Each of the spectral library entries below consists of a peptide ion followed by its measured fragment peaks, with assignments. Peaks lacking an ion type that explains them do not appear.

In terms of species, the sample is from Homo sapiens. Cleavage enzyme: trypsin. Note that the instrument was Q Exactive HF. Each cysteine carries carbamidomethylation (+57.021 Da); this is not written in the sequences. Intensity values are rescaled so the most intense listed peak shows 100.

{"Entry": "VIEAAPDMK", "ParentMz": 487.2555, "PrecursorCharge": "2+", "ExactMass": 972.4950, "m_z": [115.087, 143.082, 147.113, 185.165, 213.087, 213.160, 215.141, 243.133, 278.154, 342.202, 344.128, 478.254, 490.232, 561.271, 632.309, 743.347, 761.347], "I": [8, 19, 20, 100, 16, 21, 7, 10, 35, 6, 8, 7, 60, 18, 24, 9, 46], "annotation": ["internal AA-CO", "internal AA", "y1", "a2", "internal PD", "b2", "internal IE-CO", "internal IE", "y2", "b3", "internal PDM", "prec-H2O^2", "y4", "y5", "y6", "y7-H2O", "y7"]}
ID confidence: 99%